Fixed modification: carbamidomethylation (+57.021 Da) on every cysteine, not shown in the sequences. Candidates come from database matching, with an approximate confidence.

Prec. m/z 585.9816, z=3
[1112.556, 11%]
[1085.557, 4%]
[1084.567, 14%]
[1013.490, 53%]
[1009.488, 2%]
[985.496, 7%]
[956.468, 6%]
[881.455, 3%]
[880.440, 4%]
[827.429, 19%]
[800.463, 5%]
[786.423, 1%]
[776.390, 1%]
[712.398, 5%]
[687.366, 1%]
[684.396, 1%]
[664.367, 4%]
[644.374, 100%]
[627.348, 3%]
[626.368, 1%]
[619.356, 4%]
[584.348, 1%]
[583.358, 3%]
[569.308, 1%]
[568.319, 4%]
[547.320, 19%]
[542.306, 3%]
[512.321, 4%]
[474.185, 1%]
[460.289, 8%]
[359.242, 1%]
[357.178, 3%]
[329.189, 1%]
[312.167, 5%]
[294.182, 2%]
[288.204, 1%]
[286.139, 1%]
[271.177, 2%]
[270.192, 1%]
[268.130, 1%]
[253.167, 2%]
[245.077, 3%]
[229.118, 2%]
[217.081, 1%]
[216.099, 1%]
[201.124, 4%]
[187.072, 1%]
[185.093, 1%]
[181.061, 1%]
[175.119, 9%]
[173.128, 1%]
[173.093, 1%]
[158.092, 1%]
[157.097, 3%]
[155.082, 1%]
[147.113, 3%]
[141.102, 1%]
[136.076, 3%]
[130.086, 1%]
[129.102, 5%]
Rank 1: IRLEAEDEGVPSTAIR
Probability correct: 0.99
Modifications: none
Monoisotopic mass: 1754.9163 Da
Precursor mass error: +3.8 ppm
Explained intensity: 83%
Backbone bonds with an ion: 13 of 15
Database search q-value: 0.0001
Protein match: Cyclin-dependent kinase 1 (BJF96_g2740, A0A2J8FLP3)
Protein's organism: Verticillium dahliae
Observed mass: 1754.923 Da
Fragment annotation: y1 = 175.119, y2 = 288.204, y3 = 359.242, y4 = 460.289, y5 = 547.320, y6 = 644.374, y8 = 800.463, b2 = 270.192, b4 = 512.321, b5 = 583.358, b6 = 712.398, b7 = 827.429, b8 = 956.468, b9 = 1013.490, b10 = 1112.556, y1-NH3 = 158.092, y2-NH3 = 271.177, y6-H2O = 626.368, y6-NH3 = 627.348, b2-NH3 = 253.167, a9 = 985.496, a10 = 1084.567, GV-CO internal = 129.102, TA-H2O internal = 155.082, GV internal = 157.097, TA internal = 173.093, PS internal = 185.093, EG internal = 187.072, ED-CO internal = 217.081, ED internal = 245.077, EGV-H2O internal = 268.130, EGV internal = 286.139, PSTA internal = 357.178

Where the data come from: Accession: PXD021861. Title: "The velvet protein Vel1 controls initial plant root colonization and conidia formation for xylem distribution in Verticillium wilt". Organism of origin: Verticillium dahliae JR2. Sample conditions: strain: JR2; material: mycelium; medium: potato dextrose medium; time: 72 h growth; extract: GFP-Trap affinity pull-down. Enzyme: trypsin. For these measurements the instrument was Q Exactive HF. These are deconvoluted peaks, so an ion of higher charge, the precursor included, can appear at its 1+ m/z.